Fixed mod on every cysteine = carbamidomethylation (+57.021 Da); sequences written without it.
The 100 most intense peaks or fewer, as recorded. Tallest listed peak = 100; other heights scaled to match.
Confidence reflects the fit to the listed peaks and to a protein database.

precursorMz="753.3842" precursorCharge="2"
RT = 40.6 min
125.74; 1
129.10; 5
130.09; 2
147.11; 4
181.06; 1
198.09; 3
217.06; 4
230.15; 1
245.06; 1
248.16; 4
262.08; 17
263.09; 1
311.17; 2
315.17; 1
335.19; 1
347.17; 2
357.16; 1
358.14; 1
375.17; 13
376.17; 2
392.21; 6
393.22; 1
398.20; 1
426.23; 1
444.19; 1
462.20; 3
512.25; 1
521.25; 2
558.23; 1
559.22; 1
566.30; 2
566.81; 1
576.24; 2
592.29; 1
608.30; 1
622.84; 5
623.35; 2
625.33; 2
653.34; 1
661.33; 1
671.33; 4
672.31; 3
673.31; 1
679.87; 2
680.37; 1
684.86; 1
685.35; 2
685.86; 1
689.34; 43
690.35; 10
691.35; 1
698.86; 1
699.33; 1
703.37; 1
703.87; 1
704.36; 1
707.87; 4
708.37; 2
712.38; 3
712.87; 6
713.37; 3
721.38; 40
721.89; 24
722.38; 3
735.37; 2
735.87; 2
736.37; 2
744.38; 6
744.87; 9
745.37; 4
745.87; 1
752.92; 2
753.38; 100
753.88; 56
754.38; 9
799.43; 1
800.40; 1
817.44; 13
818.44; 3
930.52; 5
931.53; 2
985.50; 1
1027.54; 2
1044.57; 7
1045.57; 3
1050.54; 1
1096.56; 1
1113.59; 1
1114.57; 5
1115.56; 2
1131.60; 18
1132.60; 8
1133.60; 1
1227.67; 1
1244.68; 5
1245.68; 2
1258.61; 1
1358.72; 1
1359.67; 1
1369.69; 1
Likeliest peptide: M[Oxidation]NLSNLKPAEGSTK, probability 99%
Formula: C62H108N18O23S
Calculated mass: 1504.7555 Da
Precursor error: -1.1 ppm
Matched intensity: 85%
Bond coverage: 12 of 13
Fragment assignments: y1-H2O+ = 129.10 | y1-NH3+ = 130.09 | y1+ = 147.11 | b2-CH4SO+ = 198.09 | y2-H2O+ = 230.15 | b2-NH3+ = 245.06 | y2+ = 248.16 | b2+ = 262.08 | b2+ iso1 = 263.09 | b3-CH4SO+ = 311.17 | int. NLS = 315.17 | y3+ = 335.19 | a3+ = 347.17 | b3-H2O+ = 357.16 | b3-NH3+ = 358.14 | b3+ = 375.17 | b3+ iso1 = 376.17 | y4+ = 392.21 | y4+ iso1 = 393.22 | b4-CH4SO+ = 398.20 | int. KPAE = 426.23 | b4-H2O+ = 444.19 | b4+ = 462.20 | b5-CH4SO+ = 512.25 | y5+ = 521.25 | b5-H2O+ = 558.23 | b5-NH3+ = 559.22 | y11++ = 566.30 | y11++ iso1 = 566.81 | b5+ = 576.24 | y6+ = 592.29 | y12++ = 622.84 | y12++ iso1 = 623.35 | b6-CH4SO+ = 625.33 | y7-H2O+ = 671.33 | b6-NH3+ = 672.31 | b6-NH3+ iso1 = 673.31 | y13++ = 679.87 | y13++ iso1 = 680.37 | y7+ = 689.34 | y7+ iso1 = 690.35 | y7+ iso2 = 691.35 | precursor-CH4SO++ = 721.38 | precursor-CH4SO++ iso1 = 721.89 | precursor-CH4SO++ iso2 = 722.38 | precursor-H2O++ = 744.38 | precursor-NH3++ = 744.87 | precursor-NH3++ iso1 = 745.37 | precursor-NH3++ iso2 = 745.87 | precursor++ = 753.38 | precursor++ iso1 = 753.88 | y8-H2O+ = 799.43 | b7-NH3+ = 800.40 | y9+ = 930.52 | y9+ iso1 = 931.53 | b9+ = 985.50 | y10-NH3+ = 1027.54 | y10+ = 1044.57 | y10+ iso1 = 1045.57 | y11-H2O+ = 1113.59 | y11+ = 1131.60 | y11+ iso1 = 1132.60 | y11+ iso2 = 1133.60 | y12+ = 1244.68 | y12+ iso1 = 1245.68 | b12+ = 1258.61 | y13+ = 1358.72

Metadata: Proteolysis was carried out with trypsin. Mass spectrometer Orbitrap Exploris 480, fragmentation HCD.